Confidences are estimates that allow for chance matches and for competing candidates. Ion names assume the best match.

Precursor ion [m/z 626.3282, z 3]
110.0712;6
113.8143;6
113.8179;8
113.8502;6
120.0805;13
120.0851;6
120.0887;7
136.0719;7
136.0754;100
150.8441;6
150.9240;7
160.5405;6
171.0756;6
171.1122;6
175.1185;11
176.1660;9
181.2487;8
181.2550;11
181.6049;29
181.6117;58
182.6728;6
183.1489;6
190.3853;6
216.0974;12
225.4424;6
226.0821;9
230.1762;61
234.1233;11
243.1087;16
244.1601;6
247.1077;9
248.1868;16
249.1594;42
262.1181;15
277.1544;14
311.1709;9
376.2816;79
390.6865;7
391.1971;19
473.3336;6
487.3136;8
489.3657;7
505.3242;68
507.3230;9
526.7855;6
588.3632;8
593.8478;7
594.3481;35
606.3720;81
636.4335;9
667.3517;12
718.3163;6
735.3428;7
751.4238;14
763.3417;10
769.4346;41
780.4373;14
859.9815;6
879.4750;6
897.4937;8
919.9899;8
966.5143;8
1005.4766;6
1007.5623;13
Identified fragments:
376.28	y_1 +K[TMT6plex]
505.32	y_2 +E
606.37	y_3 +T
769.43	y_4 +Y
897.49	y_5 +Q
277.15	b_2 +YL
391.20	b_3 +N
487.31	y_2-18
244.16	y_2-18^2
588.36	y_3-18
751.42	y_4-18
879.48	y_5-18
966.51	y_6-18
763.34	b_6-17
249.16	a_2
216.10	internal-SQ
234.12	internal-NF-28
243.11	internal-NQ
262.12	internal-NF
120.08	imm(F)
136.08	imm(Y)
Matches:
#1 YLNFNQLSQYTEK[TMT6plex] (99%)
Mods: a TMT 6/10/11-plex tag on K13; Calculated mass: 1875.9570 Da; Precursor error: +3.1 ppm; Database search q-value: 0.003; From protein: Aconitate hydratase B (acnB, P36683); Taxon: Escherichia coli; Stretches of unproven order: Y1-L2, F4-S8

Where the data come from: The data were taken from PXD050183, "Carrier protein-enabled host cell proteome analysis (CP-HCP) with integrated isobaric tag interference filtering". Source species: Escherichia coli. The enzyme used for digestion was trypsin. Which instrument and fragmentation? Orbitrap Fusion and HCD.